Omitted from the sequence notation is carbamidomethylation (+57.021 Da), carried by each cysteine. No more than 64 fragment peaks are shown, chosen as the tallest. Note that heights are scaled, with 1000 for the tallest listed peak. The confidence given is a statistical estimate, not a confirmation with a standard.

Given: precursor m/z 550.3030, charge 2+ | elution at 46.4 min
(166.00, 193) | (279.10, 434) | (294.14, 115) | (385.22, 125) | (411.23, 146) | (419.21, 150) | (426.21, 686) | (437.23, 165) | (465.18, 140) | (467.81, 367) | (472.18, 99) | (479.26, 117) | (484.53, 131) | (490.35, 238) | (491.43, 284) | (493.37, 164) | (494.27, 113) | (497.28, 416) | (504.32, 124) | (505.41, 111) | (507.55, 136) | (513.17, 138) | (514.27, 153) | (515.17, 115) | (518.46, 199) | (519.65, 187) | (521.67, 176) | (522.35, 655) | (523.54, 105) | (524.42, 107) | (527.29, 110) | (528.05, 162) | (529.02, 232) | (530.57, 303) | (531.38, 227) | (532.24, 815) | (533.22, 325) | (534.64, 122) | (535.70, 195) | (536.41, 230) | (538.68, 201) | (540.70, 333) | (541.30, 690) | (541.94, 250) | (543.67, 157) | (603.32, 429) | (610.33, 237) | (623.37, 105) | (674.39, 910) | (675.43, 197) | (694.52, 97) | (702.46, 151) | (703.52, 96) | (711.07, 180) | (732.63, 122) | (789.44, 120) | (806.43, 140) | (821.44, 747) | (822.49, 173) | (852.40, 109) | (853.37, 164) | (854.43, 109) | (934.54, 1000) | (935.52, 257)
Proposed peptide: GHVPVLAFIM[Oxidation] (prob. 99%)
Modified residues: oxidation on M10; Molecular formula: C52H82N12O12S; Theoretical neutral mass: 1098.5896 Da; Matched intensity: 47%; Bonds covered: 6 of 9; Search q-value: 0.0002; Order not shown by the fragments: G1-V3, P4-V5
Marked peaks: [(166.00, "y1"), (279.10, "y2"), (294.14, "b3"), (426.21, "y3"), (467.81, "b9++"), (472.18, "b5-H2O"), (479.26, "y4-H2O"), (490.35, "b5"), (497.28, "y4"), (541.30, "prec-H2O++"), (603.32, "b6"), (610.33, "y5"), (674.39, "b7"), (675.43, "b7 isotope"), (806.43, "y7"), (821.44, "b8"), (822.49, "b8 isotope"), (934.54, "b9"), (935.52, "b9 isotope")]

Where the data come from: Conditions of this sample: run type: standard; material: synthetic tryptic peptide pool. Spectra from Orbitrap Fusion ETD, fragmentation method CID. Expect fragment mass errors of up to 0.5 m/z. No biological sample was used; the peptides were synthesised.